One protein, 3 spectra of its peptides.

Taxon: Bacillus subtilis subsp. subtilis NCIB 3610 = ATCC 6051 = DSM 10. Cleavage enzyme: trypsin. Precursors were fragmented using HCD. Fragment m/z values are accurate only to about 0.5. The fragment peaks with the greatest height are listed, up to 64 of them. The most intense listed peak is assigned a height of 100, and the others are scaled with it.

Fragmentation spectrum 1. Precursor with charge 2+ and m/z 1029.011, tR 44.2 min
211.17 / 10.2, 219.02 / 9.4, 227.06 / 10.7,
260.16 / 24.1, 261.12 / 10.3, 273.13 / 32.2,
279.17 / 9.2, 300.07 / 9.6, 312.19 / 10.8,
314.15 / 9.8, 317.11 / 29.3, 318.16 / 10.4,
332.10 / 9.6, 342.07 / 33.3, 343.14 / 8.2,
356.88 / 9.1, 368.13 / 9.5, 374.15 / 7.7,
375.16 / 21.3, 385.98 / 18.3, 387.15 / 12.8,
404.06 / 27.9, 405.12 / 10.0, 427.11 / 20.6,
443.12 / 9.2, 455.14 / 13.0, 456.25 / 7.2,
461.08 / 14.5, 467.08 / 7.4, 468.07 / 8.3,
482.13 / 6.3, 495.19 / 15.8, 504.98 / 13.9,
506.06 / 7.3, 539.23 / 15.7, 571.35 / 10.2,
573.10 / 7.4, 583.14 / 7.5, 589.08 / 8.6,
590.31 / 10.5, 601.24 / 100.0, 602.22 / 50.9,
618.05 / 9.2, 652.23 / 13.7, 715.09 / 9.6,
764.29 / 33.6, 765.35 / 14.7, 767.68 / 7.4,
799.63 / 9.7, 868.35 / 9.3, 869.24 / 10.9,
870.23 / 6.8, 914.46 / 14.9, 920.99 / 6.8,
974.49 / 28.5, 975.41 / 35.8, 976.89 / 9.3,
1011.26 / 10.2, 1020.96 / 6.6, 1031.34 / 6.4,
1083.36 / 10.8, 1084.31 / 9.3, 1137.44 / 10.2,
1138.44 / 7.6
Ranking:
* NAMSGKPSFYPIYPEDLK (prob. 99%)
Peak identities:
601.24	y5
602.22	y5 isotope
764.29	y6
317.11	b3
974.49	y8
404.06	b4
260.16	y2
375.16	y3
385.98	b4-H2O
765.35	y6 isotope
461.08	b5
1083.36	b10
1137.44	y9
405.12	b4 isotope
300.07	b3-NH3
1084.31	b10 isotope
443.12	b5-H2O
589.08	b6
1138.44	y9 isotope
583.14	y5-H2O

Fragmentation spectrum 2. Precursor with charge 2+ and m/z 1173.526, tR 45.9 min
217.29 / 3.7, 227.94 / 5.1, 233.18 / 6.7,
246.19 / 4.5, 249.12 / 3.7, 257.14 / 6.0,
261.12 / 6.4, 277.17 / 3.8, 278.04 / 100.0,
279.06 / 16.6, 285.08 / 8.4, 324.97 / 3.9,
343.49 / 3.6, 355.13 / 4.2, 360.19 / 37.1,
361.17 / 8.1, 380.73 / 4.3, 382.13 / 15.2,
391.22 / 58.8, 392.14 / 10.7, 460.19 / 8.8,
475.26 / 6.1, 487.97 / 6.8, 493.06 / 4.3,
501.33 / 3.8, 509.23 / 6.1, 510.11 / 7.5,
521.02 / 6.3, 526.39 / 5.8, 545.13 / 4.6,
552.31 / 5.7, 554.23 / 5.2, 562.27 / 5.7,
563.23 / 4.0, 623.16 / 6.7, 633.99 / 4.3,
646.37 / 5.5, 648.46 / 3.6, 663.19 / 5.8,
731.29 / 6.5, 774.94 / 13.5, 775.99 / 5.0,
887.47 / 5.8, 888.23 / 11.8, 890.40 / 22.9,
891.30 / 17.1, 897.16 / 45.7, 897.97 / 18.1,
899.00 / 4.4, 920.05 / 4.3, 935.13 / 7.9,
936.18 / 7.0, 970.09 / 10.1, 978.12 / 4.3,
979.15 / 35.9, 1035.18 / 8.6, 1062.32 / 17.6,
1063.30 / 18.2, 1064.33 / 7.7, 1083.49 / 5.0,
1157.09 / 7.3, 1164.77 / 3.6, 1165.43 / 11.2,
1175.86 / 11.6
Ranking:
* YNIYPFHFSDGDNLTSDNAR (prob. 99%)
Peak identities:
278.04	b2
391.22	b3
897.16	y16(2+)
360.19	y3
890.40	y8
1062.32	y10
774.94	y14(2+)
1165.43	p-NH3(2+)
392.14	b3 isotope
1035.18	y18(2+)
361.17	y3 isotope
261.12	b2-NH3
475.26	y4
663.19	y6
562.27	y5
554.23	b4
545.13	y5-NH3
246.19	y2

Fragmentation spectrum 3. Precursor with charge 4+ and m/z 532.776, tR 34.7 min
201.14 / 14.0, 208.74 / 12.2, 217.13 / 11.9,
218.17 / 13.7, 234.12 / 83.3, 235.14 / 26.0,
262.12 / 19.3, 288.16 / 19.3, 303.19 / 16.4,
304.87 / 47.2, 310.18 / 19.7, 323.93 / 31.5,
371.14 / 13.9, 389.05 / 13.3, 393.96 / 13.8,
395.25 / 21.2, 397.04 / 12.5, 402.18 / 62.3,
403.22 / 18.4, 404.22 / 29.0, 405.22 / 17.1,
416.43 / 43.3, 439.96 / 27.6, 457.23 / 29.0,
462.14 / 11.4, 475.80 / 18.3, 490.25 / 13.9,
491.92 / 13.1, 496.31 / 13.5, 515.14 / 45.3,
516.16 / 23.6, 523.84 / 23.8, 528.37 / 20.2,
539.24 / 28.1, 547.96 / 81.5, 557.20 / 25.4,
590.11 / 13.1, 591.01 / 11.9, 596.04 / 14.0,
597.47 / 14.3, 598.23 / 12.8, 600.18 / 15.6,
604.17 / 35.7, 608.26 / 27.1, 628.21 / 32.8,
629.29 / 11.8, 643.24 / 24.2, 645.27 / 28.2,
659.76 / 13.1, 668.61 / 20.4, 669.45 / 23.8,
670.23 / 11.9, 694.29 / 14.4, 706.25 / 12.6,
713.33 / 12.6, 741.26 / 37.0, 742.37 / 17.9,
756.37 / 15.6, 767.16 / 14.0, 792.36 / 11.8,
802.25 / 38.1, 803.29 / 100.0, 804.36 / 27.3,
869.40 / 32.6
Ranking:
* ERDNIIHTDIEFNDIRK (prob. 99%)
Peak identities:
547.96	b9(2+)
515.14	b4
741.26	b6
604.17	b10(2+)
628.21	b5
645.27	y5
528.37	p-H2O(4+)
303.19	y2
600.18	a5
694.29	y11(2+)
201.14	b3(2+)
490.25	b8(2+)
371.14	b6(2+)
713.33	a6
208.74	y3(2+)
629.29	b5 isotope
792.36	y6

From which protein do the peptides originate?
Stress response UPF0229 protein YhbH (yhbH, P45742).

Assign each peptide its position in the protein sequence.
ERDNIIHTDIEFNDIRK (146-162), NAMSGKPSFYPIYPEDLK (182-199), YNIYPFHFSDGDNLTSDNAR (301-320).

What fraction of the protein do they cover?
55 of 392 residues; coverage 14%.